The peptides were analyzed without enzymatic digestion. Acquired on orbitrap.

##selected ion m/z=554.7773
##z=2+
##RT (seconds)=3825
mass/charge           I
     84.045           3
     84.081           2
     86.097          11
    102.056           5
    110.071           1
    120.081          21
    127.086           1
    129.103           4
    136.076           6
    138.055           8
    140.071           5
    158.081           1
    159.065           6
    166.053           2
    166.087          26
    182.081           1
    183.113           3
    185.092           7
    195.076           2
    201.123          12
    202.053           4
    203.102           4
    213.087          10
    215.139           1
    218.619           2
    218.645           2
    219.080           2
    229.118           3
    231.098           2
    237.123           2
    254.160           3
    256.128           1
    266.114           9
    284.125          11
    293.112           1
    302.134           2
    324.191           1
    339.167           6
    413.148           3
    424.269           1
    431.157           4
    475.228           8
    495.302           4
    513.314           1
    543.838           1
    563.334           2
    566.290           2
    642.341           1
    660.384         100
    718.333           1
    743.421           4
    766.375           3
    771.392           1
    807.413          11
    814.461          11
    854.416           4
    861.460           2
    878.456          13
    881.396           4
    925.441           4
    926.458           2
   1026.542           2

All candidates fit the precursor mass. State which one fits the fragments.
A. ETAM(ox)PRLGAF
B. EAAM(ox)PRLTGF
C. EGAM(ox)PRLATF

Option A.

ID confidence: 99%
Peak assignments:
y1 +F 166.09
y2 +A 237.12
y5 +RLG 563.33
y6 +P 660.38
y7 +M(ox) 807.41
y8 +A 878.46
b2 +ET 231.10
b3 +A 302.13
y7-CH4SO 743.42
y8-CH4SO 814.46
b2-H2O 213.09
b3-H2O 284.13
b4-H2O 431.16
b8-H2O 854.42
a1 102.06
a2 203.10
internal-AM(ox) 219.08
internal-PR 254.16
internal-PRLG 424.27
internal-PRLGA 495.30
E-H2O immonium 84.05
L/I immonium 86.10
F immonium 120.08